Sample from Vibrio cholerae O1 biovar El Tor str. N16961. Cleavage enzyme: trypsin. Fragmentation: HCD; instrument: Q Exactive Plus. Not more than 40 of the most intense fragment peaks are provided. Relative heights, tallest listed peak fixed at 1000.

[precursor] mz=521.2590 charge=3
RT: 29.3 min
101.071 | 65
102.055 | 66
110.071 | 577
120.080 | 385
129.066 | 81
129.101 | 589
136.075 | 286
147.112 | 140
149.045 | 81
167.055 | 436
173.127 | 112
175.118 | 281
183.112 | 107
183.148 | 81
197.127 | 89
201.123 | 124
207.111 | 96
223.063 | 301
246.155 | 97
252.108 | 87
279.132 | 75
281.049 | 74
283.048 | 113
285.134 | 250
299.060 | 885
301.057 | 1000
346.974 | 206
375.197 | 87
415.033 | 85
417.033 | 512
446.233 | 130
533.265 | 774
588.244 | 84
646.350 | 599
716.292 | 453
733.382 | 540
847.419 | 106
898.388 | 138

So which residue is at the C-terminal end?
Arginine (R)

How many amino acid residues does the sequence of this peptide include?
The peptide is 14 residues long.

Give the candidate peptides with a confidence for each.
FHSTDQLSLSAEAR (almost certain)

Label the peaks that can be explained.
y5 at 533.265; y6 at 646.350; imm. H at 110.071; y7 at 733.382; b6 at 716.292; imm. F at 120.080; y1 at 175.118; b2 at 285.134; y4 at 446.233; int LS at 201.123; int LS-CO at 173.127; int LS-H2O at 183.112; y2 at 246.155; y3 at 375.197; b5 at 588.244; imm. E at 102.055; imm. Q at 101.071

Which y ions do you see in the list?
y1, y2, y3, y4, y5, y6 and y7.

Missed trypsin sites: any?
Missed cleavages: none.

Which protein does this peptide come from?
Outer membrane protein beta-barrel domain-containing protein (VC_A0734, Q9KLK9), residues 149 to 162.

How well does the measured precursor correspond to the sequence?
Error in ppm: +1.2 (calculated m/z 521.2584).